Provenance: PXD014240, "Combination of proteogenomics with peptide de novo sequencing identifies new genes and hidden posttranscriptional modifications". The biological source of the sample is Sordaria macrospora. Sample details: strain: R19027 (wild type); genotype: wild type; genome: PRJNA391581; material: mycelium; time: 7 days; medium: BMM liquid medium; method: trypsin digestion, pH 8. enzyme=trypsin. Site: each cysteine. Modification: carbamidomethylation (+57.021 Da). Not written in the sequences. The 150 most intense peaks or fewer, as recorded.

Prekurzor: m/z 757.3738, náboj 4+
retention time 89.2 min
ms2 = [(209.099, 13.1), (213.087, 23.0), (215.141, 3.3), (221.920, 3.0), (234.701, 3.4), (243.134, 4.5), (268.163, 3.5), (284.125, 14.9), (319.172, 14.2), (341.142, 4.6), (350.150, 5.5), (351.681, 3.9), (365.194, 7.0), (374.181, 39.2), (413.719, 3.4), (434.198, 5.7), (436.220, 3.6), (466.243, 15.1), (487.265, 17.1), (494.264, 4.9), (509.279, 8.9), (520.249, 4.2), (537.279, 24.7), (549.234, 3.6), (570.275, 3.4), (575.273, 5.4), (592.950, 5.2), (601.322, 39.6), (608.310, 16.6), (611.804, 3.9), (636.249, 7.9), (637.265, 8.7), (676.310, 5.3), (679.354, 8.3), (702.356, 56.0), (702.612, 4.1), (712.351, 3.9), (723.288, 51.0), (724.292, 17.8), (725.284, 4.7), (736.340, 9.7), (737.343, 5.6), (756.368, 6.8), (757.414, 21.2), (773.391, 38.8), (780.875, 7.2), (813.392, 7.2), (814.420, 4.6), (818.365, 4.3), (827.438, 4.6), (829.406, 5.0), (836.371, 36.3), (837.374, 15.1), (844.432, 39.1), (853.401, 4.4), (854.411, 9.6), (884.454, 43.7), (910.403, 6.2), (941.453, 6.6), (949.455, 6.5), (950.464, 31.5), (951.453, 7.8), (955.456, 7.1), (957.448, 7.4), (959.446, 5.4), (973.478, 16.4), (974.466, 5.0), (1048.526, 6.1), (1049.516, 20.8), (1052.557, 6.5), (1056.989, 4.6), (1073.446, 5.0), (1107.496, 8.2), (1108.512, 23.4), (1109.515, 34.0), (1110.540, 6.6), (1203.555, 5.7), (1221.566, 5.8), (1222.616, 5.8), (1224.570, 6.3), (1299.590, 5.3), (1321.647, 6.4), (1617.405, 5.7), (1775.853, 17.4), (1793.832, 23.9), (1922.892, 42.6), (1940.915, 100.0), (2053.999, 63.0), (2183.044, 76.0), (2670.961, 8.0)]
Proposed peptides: {"APDPLKFDPENPTHFSFLEAATNLHAF": "near certain, 99%"}
Molecular formula: C141H200N34O41
Monoisotopic mass: 3025.4610 Da
Error: +1.7 ppm
Explained intensity: 55%
Bonds covered: 14 of 26
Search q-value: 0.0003
Source protein: Ubiquitin-activating enzyme E1 1 (SMACR_01774, A0A8S9A3E3)
Location: 724-750
Peptide ends: one end was not made by the enzyme
Order not fixed by the main ion series: A1-D3, P4-L5, K6-D8, P9-E10, T13-S16, T22-N23, H25-F27
Assignments: y3+ at 374.181 | y4+ at 487.265 | y6+ at 702.356 | y6++ at 351.681 | y7+ at 773.391 | y8+ at 844.432 | y9+ at 973.478 | b3+ at 284.125 | b5+ at 494.264 | b8+ at 884.454 | b10+ at 1110.540 | b11+ at 1224.570 | b12+ at 1321.647 | b16+ at 1793.832 | b17+ at 1940.915 | b18+ at 2053.999 | b19+ at 2183.044 | y8-H2O++ at 413.719 | y9-H2O+ at 955.456 | y11-H2O++ at 608.310 | y17-NH3++ at 950.464 | b16-H2O+ at 1775.853 | b17-H2O+ at 1922.892 | internal-PD at 213.087 | internal-LE-CO at 215.141 | internal-LE at 243.134 | internal-PEN at 341.142 | internal-NLH at 365.194 | internal-TNLH at 466.243